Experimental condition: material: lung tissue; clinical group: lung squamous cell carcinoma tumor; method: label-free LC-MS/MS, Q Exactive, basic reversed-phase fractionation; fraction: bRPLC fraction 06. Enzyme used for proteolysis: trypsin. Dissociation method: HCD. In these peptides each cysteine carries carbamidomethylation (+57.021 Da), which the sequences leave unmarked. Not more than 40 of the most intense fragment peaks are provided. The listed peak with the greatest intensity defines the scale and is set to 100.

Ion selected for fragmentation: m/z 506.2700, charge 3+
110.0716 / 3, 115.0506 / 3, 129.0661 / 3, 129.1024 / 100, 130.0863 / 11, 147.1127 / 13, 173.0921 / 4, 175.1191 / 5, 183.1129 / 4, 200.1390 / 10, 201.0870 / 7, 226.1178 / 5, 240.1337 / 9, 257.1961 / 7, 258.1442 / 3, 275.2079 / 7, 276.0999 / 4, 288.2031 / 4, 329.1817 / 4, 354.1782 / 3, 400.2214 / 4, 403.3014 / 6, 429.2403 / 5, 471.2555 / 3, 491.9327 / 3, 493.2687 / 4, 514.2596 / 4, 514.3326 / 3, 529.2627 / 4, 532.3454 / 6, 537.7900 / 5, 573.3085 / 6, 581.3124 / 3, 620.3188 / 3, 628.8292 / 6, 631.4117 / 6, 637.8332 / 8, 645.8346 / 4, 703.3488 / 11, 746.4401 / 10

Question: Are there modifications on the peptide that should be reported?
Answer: Yes, this peptide has carbamylation on the N-terminus.

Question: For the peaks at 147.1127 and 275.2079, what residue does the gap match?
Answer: Observed difference: 128.0952. Matching residue: lysine (K). Residue mass: 128.0950.

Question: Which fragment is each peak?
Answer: 147.1127 (y1+); 275.2079 (y2+); 403.3014 (y3+); 532.3454 (y4+); 631.4117 (y5+); 746.4401 (y6+); 537.7900 (y9++); 573.3085 (y10++); 637.8332 (y11++); 115.0506 (b1+); 514.2596 (b5+); 129.1024 (y1-H2O+); 130.0863 (y1-NH3+); 257.1961 (y2-H2O+); 514.3326 (y4-H2O+); 429.2403 (y7-NH3++); 493.2687 (y8-H2O++); 628.8292 (y11-H2O++); 226.1178 (b2-NH3+); 354.1782 (b3-H2O+); 329.1817 (internal KEA); 400.2214 (internal KEAA)

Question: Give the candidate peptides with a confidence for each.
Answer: (+43.01)-AKEAAEQDVEKKK
Confidence in the match: almost certain